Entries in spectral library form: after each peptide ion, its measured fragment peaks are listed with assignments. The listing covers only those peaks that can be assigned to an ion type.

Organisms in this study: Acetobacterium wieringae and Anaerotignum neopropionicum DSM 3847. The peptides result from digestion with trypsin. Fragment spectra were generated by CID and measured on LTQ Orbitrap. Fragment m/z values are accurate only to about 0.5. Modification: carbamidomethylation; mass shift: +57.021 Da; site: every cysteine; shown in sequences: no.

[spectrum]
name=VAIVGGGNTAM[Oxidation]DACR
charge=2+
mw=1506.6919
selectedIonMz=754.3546
mass | height | ion
--- | --- | ---
284.0 | 7 | b3
335.1 | 8 | y2
355.1 | 7 | a4
383.2 | 8 | b4
406.3 | 7 | y3
412.3 | 4 | a5
440.2 | 4 | b5
497.3 | 3 | b6
521.2 | 15 | y4
563.3 | 8 | y11++
604.0 | 12 | y12-H2O++
612.7 | 43 | y12++
651.4 | 4 | b8-NH3
668.4 | 22 | b8
669.4 | 26 | y13++
704.7 | 3 | y14++
739.2 | 21 | y6
740.3 | 1 | y6 isotope
745.5 | 20 | precursor-H2O++
840.4 | 20 | y7 or b10
937.5 | 2 | y8-NH3
954.4 | 13 | y8
969.4 | 4 | b11-H2O
987.3 | 6 | b11
1011.3 | 19 | y9
1050.4 | 3 | y10-H2O
1051.5 | 5 | y10-NH3
1068.3 | 38 | y10
1069.3 | 2 | y10 isotope
1102.3 | 6 | b12
1107.4 | 7 | y11-H2O
1125.4 | 100 | y11
1126.5 | 6 | y11 isotope
1224.4 | 19 | y12
P(correct): 99%

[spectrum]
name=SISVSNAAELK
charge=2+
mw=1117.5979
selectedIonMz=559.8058
mass | height | ion
--- | --- | ---
173.3 | 8 | a2
201.1 | 6 | b2
270.2 | 5 | b3-H2O
369.1 | 9 | b4-H2O
387.2 | 5 | b4
474.3 | 5 | b5
551.0 | 14 | precursor-H2O++
645.3 | 9 | y6
732.2 | 38 | y7
831.5 | 13 | y8
841.3 | 9 | b9-H2O
918.5 | 100 | y9
P(correct): 99%

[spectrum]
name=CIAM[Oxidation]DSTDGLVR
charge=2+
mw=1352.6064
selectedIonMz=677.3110
mass | height | ion
--- | --- | ---
246.0 | 18 | a2
274.2 | 20 | y2 or b2
345.1 | 12 | b3
387.3 | 2 | y3
444.4 | 15 | y4
492.1 | 8 | b4
540.8 | 5 | y10++
559.3 | 6 | y5
589.1 | 2 | b5-H2O
607.3 | 8 | b5
660.6 | 10 | y6
668.4 | 41 | precursor-H2O++
747.5 | 20 | y7
862.6 | 34 | y8
892.3 | 2 | b8-H2O
910.3 | 7 | b8
991.4 | 2 | y9-H2O
1009.5 | 32 | y9
1080.4 | 100 | y10 or b10
1161.4 | 3 | b11-H2O
1179.5 | 10 | b11
P(correct): 99%

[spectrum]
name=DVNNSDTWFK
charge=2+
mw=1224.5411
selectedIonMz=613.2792
mass | height | ion
--- | --- | ---
187.1 | 9 | a2
215.1 | 13 | b2
497.5 | 30 | y8-H2O++
506.3 | 44 | y8++
512.2 | 7 | b5-H2O
556.1 | 14 | y9++
604.3 | 100 | precursor-H2O++
605.0 | 19 | precursor-NH3++
746.2 | 9 | b7
783.4 | 20 | y6
897.4 | 35 | y7
932.4 | 8 | b8
1011.4 | 67 | y8
P(correct): 99%